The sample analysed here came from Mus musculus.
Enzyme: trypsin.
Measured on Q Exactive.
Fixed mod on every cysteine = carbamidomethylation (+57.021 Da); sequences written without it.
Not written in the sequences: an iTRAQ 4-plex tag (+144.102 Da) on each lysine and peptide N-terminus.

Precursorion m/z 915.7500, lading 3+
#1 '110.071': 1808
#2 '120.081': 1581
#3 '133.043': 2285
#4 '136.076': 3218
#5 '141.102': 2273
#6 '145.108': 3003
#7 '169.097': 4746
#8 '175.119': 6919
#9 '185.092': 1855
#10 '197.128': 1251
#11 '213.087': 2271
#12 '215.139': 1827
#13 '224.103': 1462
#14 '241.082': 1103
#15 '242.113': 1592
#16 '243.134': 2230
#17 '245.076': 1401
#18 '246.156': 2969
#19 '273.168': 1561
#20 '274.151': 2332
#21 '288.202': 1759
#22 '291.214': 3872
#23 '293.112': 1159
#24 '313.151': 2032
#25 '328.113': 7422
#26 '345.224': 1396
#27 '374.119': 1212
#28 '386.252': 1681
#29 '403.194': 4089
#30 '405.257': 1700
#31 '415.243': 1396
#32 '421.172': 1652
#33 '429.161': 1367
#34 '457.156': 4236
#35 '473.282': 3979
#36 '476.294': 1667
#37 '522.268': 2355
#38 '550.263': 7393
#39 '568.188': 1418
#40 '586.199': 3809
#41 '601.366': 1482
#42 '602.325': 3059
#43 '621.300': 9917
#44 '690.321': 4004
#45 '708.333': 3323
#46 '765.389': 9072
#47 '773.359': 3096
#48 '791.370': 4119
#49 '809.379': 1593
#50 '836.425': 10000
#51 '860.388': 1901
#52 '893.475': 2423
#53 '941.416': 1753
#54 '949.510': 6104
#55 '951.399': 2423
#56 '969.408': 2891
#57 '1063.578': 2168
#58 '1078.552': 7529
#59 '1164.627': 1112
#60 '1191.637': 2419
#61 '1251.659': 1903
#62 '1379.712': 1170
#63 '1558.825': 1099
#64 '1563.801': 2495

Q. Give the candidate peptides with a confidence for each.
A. EEFASTCPDDEEIELAYEQVAR
Confidence: confident

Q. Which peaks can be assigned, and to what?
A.
175.119: y1
246.156: y2
345.224: y3
473.282: y4
602.325: y5
765.389: y6
836.425: y7
949.510: y8
1078.552: y9
1191.637: y10
274.151: b1
403.194: b2
550.263: b3
621.300: b4
708.333: b5
809.379: b6
969.408: b7
690.321: b5-H2O
791.370: b6-H2O
951.399: b7-H2O
522.268: a3
941.416: a7
185.092: int. PD-CO
213.087: int. PD
215.139: int. EI-CO
243.134: int. EI
245.076: int. DE
293.112: int. YE
328.113: int. PDD
374.119: int. DEE
421.172: int. YEQ
457.156: int. PDDE
586.199: int. PDDEE
120.081: imm F
133.043: imm C(cam)
136.076: imm Y
145.108: intact tag

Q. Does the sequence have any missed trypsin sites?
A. No.

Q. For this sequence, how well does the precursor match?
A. Calculated m/z 915.7488 implies an error of +1.3 ppm.

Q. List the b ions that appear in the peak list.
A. b1, b2, b3, b4, b5, b6 and b7.